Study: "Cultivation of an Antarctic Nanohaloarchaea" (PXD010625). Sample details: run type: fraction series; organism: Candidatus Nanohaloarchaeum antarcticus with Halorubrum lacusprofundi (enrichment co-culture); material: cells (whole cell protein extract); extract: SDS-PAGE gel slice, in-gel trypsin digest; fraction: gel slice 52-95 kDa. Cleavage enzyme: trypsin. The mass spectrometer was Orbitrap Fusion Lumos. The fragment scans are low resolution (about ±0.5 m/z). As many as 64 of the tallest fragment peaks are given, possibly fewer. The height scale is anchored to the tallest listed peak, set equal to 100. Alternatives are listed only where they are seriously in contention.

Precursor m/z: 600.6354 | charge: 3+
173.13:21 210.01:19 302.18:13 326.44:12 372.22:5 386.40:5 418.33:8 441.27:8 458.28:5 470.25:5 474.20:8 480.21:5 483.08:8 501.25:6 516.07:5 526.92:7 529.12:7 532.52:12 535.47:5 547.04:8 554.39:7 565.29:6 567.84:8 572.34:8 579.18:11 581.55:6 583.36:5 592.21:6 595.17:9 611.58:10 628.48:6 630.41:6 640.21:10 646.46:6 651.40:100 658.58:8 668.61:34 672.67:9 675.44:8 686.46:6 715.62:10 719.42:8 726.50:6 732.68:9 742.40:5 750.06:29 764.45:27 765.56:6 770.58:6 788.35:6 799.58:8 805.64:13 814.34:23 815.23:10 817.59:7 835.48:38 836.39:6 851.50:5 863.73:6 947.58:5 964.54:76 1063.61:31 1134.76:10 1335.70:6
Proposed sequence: TAEYGGSAVEALPIHER (99%)
Formula: C78H122N22O27
Precursor mass error: -0.3 ppm
Intensity explained: 67%
Bonds covered: 13 of 16
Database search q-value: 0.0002
Marked peaks: 173.13 [b2], 302.18 [b3], 326.44 [y5++], 418.33 [y7++], 441.27 [y3], 483.08 [y8++ or b10++], 532.52 [y9++], 554.39 [y4], 567.84 [y10++], 579.18 [b6], 611.58 [y11++], 640.21 [y12++], 651.40 [y5], 668.61 [y13++], 719.42 [b8-H2O], 750.06 [y14++], 764.45 [y6], 765.56 [y6 iso1], 805.64 [y15-H2O++], 814.34 [y15++], 817.59 [y7-H2O], 835.48 [y7], 964.54 [y8], 1063.61 [y9], 1134.76 [y10], 1335.70 [y13]